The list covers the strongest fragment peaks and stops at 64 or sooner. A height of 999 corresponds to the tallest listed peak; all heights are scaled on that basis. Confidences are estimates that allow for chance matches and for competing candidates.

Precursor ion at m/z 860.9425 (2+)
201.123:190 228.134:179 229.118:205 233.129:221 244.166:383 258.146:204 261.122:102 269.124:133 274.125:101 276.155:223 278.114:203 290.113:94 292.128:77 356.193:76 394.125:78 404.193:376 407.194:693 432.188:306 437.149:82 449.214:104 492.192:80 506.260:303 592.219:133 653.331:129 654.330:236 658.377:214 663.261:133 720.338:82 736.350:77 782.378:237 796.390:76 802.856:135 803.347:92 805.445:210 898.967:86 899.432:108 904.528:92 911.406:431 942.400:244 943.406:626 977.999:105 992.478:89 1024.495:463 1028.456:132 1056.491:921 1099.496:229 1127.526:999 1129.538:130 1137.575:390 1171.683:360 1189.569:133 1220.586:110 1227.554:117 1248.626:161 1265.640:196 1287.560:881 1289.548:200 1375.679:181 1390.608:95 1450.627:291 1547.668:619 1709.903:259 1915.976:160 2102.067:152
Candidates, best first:
1. EVVQQLIDEYQAASK, 90%
Chemical formula: C75H121N19O27; Precursor error: +1.5 ppm; Intensity explained: 15%; Protein: Tubulin gamma chain (NEMVEDRAFT_v1g173802, A7SSE3); Protein positions: 426-440; Taxon: Nematostella vectensis; Neutral mass: 1719.870 Da
What each peak is: y7 = 796.390; y8 = 911.406; y9 = 1024.495; y10 = 1137.575; y11 = 1265.640; b2 = 229.118; y11-NH3 = 1248.626; y12-H2O = 1375.679; a2 = 201.123

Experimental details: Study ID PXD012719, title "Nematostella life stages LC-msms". The material is from Nematostella vectensis. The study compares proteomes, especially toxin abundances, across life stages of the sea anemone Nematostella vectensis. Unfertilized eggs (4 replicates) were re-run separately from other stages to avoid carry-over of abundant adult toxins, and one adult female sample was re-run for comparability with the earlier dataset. Proteins were cut into peptides with trypsin. MS instrument: Q Exactive. Fragment m/z values are singly charged equivalents where a charge could be assigned, and as recorded otherwise.